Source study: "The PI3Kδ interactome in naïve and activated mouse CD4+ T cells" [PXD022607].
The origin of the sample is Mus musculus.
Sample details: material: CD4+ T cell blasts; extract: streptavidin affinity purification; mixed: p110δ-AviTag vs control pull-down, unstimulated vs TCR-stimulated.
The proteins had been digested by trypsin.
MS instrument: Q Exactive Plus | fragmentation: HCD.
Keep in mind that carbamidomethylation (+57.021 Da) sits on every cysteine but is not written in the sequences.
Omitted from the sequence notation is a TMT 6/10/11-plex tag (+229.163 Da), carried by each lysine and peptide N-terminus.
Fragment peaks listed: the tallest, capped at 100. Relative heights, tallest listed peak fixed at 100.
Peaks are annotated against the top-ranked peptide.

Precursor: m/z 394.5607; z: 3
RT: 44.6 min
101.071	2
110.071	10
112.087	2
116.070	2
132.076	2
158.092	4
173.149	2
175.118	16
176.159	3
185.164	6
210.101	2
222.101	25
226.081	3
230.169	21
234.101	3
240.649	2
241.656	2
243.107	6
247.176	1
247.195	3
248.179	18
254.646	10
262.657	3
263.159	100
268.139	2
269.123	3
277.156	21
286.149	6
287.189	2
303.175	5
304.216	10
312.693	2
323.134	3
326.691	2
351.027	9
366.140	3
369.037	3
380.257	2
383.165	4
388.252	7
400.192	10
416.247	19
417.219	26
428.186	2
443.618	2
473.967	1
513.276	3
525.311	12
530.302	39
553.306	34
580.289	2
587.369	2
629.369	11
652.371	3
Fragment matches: 175.118 = y1, 303.175 = y2, 417.219 = y3, 530.302 = y4, 629.369 = y5, 416.247 = b1, 553.306 = b2, 277.156 = b2++, 652.371 = b3, 326.691 = b3++, 158.092 = y1-NH3, 286.149 = y2-NH3, 400.192 = y3-NH3, 513.276 = y4-NH3, 388.252 = a1, 525.311 = a2, 243.107 = int NQ, 101.071 = imm Q, 110.071 = imm H, 112.087 = imm R-NH3, 230.169 = intact tag
Possible peptides:
1. WHVINQR (99%)
Molecular formula: C51[13C]4H85N16[15N]O12; Precursor mass error: -5.5 ppm; Share of listed intensity explained: 51%; Backbone bonds with an ion: 6 of 6; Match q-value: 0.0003; Protein match: Exportin-5 (Xpo5, Q924C1); Protein's organism: Mus musculus; Measured neutral mass: 1180.660 Da; Order not shown by the fragments: none